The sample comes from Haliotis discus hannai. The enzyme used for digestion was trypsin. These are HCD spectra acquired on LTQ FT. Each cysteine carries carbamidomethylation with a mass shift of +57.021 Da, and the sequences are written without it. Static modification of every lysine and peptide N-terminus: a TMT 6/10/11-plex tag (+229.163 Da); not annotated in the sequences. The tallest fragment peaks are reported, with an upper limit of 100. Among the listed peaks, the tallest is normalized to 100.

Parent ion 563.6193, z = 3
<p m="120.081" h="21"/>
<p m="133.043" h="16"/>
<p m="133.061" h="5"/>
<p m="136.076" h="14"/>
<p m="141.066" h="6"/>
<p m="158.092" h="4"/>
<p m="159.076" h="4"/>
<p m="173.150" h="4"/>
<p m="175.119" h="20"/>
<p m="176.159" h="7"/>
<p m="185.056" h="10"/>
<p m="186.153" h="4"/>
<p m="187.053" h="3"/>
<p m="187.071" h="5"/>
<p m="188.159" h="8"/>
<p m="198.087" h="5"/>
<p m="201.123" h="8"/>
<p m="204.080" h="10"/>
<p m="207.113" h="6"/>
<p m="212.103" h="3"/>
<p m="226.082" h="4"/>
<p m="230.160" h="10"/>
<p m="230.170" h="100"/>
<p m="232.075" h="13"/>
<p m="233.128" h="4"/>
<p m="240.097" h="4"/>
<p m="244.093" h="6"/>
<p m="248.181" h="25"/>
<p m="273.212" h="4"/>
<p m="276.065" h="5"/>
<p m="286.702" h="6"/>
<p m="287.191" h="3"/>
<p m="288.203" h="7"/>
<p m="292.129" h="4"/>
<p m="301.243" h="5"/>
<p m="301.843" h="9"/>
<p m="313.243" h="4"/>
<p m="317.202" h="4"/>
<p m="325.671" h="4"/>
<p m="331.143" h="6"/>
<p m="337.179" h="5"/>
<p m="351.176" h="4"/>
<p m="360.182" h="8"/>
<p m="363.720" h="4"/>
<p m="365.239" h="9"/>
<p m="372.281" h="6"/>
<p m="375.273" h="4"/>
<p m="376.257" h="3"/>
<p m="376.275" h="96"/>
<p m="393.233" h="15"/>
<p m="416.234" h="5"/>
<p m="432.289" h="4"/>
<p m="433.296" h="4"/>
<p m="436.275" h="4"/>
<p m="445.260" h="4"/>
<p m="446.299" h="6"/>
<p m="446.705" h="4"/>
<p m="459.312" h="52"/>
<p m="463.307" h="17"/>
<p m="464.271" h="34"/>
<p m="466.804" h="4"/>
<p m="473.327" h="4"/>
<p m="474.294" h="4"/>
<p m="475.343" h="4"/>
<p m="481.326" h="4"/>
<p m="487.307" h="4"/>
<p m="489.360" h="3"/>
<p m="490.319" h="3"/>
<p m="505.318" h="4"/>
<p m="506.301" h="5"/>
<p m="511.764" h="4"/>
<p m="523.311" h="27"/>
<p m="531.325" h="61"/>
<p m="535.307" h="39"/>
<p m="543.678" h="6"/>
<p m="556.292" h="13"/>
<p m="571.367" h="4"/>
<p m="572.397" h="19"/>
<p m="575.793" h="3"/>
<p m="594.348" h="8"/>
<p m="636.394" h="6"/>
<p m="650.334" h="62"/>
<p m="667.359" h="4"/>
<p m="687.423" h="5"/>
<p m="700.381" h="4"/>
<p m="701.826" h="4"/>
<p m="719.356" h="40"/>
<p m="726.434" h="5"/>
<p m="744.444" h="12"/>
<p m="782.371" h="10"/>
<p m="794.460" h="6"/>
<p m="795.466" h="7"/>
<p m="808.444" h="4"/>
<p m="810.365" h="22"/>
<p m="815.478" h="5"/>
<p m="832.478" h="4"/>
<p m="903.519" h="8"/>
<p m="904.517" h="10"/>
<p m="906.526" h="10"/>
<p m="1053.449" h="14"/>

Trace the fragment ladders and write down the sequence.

Charge 3+ and m/z 563.6193 put the neutral mass of the precursor at 1687.836 Da.

The y series goes from the C-terminus, and its starting value is water plus a proton (19.018):
y1 376.275: +357.257 = K(+229.16)
y2 523.311: +147.036 = M(+15.99)
y3 636.394: +113.083 = L/I
y5 808.444: +172.050 = a gap, perhaps D + G
From the final y ion to the whole peptide (MH+): 880.40 = a gap, left open

Starting from a proton (1.007), the b series reads from the N-terminus:
b1 393.233: +392.226 = Y with the terminal +229.16
b2 464.271: +71.038 = A
b3 535.307: +71.036 = A
b4 650.334: +115.027 = D
b5 810.365: +160.031 = C(+57.02)
b ion 1053.449: +243.084 = a gap, perhaps D + Q, or E + N, or G + W
Delta mass, final b ion to full peptide (MH+ minus water): 617.38 = a gap, left open

The complement of y 808.444 lies 71.04 from b 810.365: A

Together the steps give YAADCA<gap 172.050>LM(ox)K, with each open stretch written as its mass. L is written for L/I.

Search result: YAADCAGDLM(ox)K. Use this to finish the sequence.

Gap 172.050 -> GD (172.048)
Its calculated mass is 1687.832 Da, and the precursor gives 1687.836.

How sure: near certain, 99%
Fragment ions:
133.043,imm(C(cam))
136.076,imm(Y)
230.170,cleaved tag
244.093,internal-AGD
365.239,a1
376.275,y1
393.233,b1
436.275,a2
459.312,y2-CH4SO
464.271,b2
523.311,y2
535.307,b3
572.397,y3-CH4SO
636.394,y3
650.334,b4
687.423,y4-CH4SO
744.444,y5-CH4SO
782.371,a5
808.444,y5
810.365,b5
815.478,y6-CH4SO
1053.449,b8